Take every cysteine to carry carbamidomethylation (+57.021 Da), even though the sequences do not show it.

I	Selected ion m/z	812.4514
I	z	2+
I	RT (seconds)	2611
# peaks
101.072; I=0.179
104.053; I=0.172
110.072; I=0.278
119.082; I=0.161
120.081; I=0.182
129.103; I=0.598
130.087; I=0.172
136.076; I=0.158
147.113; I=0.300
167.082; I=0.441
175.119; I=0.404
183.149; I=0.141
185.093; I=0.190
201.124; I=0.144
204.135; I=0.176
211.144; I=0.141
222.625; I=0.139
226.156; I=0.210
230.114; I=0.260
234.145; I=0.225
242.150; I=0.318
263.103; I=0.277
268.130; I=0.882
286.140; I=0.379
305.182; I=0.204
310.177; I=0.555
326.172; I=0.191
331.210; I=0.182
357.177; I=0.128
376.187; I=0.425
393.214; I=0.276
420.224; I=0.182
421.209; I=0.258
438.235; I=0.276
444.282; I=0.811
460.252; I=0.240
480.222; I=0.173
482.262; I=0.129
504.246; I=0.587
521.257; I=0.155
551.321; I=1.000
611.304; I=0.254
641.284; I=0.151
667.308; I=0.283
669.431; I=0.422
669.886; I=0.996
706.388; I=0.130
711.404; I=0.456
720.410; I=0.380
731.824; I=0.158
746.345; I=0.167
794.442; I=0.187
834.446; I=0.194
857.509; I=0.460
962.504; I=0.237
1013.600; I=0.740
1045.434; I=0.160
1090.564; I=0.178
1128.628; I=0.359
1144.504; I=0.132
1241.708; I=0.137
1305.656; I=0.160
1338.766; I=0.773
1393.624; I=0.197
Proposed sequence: PSTPLDGVSTPKPLSK
Posterior probability: 0.99
Next best: none
Mods: none
Formula: C72H122N18O24
Theoretical neutral mass: 1622.8879 Da
Cleavages seen: 10 of 15
Order not fixed by the main ion series: P1-S2, G7-V8, S9-T10, P11-K12, P13-L14
Fragment annotation:
y1-18: 129.103
y1-17: 130.087
y1: 147.113
b2-18: 167.082
int PL-28: 183.149
b2: 185.093
int LS: 201.124
int PL: 211.144
int PK: 226.156
y2: 234.145
b3-18: 268.130
b3: 286.140
int PLD: 326.172
y4: 444.282
int PLDGV: 482.262
b6: 611.304
y6: 669.431
y13^2+: 669.886
y14-18^2+: 711.404
y14^2+: 720.410
y8: 857.509
y10: 1013.600
y11: 1128.628
y12: 1241.708
y13: 1338.766

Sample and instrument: The sample derives from Homo sapiens. The sample: material: kidney tissue; method: LC-MS/MS, Q Exactive HF. Digestion: trypsin. Fragmented using HCD.